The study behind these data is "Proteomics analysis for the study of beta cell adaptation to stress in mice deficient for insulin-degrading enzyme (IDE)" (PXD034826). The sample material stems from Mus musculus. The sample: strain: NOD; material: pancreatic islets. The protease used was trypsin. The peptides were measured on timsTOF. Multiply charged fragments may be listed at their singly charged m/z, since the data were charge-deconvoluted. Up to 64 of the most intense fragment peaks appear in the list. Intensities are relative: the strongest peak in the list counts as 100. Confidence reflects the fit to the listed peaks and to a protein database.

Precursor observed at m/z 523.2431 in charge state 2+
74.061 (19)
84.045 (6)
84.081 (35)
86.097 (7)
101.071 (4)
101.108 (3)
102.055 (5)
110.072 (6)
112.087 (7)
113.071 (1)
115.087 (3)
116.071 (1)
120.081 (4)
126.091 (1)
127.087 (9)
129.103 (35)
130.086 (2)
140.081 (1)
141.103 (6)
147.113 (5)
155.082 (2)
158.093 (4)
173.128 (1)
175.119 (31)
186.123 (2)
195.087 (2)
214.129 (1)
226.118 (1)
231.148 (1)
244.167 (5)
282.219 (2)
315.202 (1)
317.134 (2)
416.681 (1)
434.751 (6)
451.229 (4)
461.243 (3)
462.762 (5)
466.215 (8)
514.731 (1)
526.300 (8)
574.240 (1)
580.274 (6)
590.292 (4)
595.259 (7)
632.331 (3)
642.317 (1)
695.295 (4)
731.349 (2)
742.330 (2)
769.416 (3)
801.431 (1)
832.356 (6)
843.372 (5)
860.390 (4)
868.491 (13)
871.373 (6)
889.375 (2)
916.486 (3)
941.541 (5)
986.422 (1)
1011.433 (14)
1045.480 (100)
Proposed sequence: [+57.0215]-RHDEFER
P(correct): 80%
Alternatives: none in contention
Peaks accounted for: 175.119 -> y1 +R | 451.229 -> y3 +FE | 580.274 -> y4 +E | 695.295 -> y5 +D | 832.356 -> y6 +H | 416.681 -> y6^2 | 214.129 -> b1 +[+57.0215]-R | 466.215 -> b3 +HD | 595.259 -> b4 +E | 742.330 -> b5 +F | 871.373 -> b6 +E | 158.093 -> y1-NH3 | 843.372 -> a6 | 514.731 -> p-NH3^2 | 1045.480 -> p | 84.045 -> E-H2O immonium | 102.055 -> E immonium | 110.072 -> H immonium | 112.087 -> R-NH3 immonium | 120.081 -> F immonium